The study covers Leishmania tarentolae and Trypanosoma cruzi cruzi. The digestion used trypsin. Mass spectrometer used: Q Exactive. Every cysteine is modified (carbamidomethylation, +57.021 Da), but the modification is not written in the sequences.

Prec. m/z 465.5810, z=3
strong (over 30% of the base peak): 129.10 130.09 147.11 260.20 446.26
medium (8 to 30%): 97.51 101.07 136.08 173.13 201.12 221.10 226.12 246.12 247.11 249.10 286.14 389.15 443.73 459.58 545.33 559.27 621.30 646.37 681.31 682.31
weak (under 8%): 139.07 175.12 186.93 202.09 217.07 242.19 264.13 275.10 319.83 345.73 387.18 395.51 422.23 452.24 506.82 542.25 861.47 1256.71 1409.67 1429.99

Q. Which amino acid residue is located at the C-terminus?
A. Lysine (K)

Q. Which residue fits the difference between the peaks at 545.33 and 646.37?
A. The match is threonine (T): gap 101.04, residue mass 101.05.

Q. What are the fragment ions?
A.
ion	m/z
y1	147.11
y2	260.20
y4	446.26
y5	545.33
y6	646.37
y8	861.47
b5	621.30
y1-H2O	129.10
y1-NH3	130.09
y2-H2O	242.19
y8-H2O(2+)	422.23
b2-NH3	275.10
b3-NH3	389.15
b10-H2O(2+)	559.27
a1	101.07
a2	264.13
precursor-H2O(3+)	459.58
int. TV-CO	173.13
int. TV	201.12
int. VAD	286.14
int. TVAD	387.18
immonium Y	136.08

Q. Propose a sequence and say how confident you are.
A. QYNKSQTVADIK [confident, 99%]

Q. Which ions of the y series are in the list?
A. y1, y2, y4, y5, y6 and y8.

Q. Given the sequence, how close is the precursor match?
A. Theory gives m/z 465.5807; the error is then +0.7 ppm.